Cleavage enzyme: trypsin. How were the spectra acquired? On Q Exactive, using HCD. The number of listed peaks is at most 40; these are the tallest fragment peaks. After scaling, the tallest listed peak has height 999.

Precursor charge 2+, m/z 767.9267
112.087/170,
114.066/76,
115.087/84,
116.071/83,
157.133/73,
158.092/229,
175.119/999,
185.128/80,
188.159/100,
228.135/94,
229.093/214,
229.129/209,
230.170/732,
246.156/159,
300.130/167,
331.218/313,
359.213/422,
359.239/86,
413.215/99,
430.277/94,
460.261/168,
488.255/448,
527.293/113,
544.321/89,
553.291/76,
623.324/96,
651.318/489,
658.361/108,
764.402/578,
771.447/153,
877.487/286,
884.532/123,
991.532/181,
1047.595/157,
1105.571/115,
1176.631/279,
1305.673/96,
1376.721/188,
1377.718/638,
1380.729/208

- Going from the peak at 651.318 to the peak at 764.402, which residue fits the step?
  The spacing comes out at 113.084. That corresponds to leucine or isoleucine (L/I), residue mass 113.084.

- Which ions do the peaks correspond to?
  immonium R-17 = 112.087, int(AI-28) = 157.133, y1-17 = 158.092, y1 = 175.119, int(AI) = 185.128, int(LN) = 228.135, int(NN) = 229.093, y2-17 = 229.129, intact tag = 230.170, y2 = 246.156, int(NNA) = 300.130, a1 = 331.218, b1 = 359.213, y3 = 359.239, int(LNNA) = 413.215, y4 = 430.277, a2 = 460.261, b2 = 488.255, y5-17 = 527.293, y5 = 544.321, a3 = 623.324, b3 = 651.318, y6 = 658.361, b4 = 764.402, y7 = 771.447, b5 = 877.487, y8 = 884.532, b6 = 991.532, y9 = 1047.595, b7 = 1105.571

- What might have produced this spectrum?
  [TMT6plex]-EEYLLNNAIAR - almost certain, 99%

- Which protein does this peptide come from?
  3-hydroxyisobutyryl-CoA hydrolase (HIBCH, A0A5F9C9G5), residues 120 to 130.